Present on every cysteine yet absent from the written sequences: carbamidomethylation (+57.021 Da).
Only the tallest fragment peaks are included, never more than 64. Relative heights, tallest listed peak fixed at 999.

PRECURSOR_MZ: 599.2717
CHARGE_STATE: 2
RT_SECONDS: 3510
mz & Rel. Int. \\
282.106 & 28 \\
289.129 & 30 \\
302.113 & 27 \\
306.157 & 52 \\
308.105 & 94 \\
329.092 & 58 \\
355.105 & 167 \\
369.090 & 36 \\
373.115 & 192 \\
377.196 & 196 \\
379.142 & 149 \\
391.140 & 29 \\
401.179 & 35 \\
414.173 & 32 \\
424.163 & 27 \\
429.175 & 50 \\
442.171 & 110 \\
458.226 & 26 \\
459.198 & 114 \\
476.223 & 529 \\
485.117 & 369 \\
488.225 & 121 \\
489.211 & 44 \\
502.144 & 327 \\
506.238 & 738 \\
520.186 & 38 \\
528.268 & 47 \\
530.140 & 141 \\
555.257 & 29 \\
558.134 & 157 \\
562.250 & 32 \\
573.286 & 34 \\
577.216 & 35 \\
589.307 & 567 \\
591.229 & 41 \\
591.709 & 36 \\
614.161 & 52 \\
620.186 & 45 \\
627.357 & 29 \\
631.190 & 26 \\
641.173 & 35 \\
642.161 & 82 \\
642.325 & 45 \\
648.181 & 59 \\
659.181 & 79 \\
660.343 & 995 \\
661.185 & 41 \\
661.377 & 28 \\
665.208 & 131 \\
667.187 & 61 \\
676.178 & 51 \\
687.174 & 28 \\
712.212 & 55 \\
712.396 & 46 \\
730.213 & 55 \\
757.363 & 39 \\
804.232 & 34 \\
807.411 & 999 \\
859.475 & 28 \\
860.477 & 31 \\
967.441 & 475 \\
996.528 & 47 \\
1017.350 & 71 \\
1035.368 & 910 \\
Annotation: 476.223 y3; 589.307 y4; 660.343 y5; 807.411 y6; 967.441 y7; 459.198 y3-NH3; 373.115 b3-H2O; 520.186 b4-H2O; 302.113 int(WD); 308.105 int(CF); 379.142 int(CFA)
Best hit: ETCFAIWDR
Conf.: 0.99
Calculated mass: 1196.5284 Da
Mass error: +0.3 ppm
Cleavages seen: 5 of 8
Protein match: Uncharacterized protein si:ch211-288g17.4 (si:ch211-288g17.4, A0A6P6LUS9)
Protein positions: 291-299

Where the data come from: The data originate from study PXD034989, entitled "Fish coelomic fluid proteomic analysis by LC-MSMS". Proteins were cut into peptides with trypsin. Note that the instrument was timsTOF Pro.